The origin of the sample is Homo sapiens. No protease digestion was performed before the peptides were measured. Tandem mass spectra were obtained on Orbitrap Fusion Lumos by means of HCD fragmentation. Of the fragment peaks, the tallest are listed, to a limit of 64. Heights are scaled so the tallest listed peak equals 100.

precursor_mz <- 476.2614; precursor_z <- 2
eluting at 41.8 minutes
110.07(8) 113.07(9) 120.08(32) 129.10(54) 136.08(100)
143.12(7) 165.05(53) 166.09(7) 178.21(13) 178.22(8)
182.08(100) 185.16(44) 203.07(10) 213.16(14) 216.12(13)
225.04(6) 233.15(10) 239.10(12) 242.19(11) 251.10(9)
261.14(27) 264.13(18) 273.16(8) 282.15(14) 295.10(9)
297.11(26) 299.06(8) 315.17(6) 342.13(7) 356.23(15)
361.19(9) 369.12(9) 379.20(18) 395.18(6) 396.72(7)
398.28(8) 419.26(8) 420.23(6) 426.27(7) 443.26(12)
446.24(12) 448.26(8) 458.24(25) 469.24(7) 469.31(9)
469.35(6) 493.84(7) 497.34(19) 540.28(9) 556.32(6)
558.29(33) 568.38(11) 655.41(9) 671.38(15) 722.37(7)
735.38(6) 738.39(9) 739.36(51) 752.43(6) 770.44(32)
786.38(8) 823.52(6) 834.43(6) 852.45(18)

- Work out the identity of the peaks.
  y1 +Y: 182.08
y2 +D: 297.11
y7: 739.36
y8 +L: 852.45
b2 +VL: 213.16
b4 +KG: 398.28
b5 +V: 497.34
b6 +A: 568.38
b7 +S: 655.41
b8 +D: 770.44
y8-H2O: 834.43
b8-H2O: 752.43
a2: 185.16
a5: 469.35
int SD: 203.07
int LK: 242.19
int GVAS: 315.17
int KGVA: 356.23
Imm-Y: 136.08

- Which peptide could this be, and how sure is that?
  VLKGVASDY (high, 99%)

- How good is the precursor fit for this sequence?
  The theoretical m/z is 476.2609, which gives an error of +1.0 ppm.

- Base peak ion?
  The peak at m/z 136.08 is the ion Imm-Y, which here means the immonium ion of tyrosine.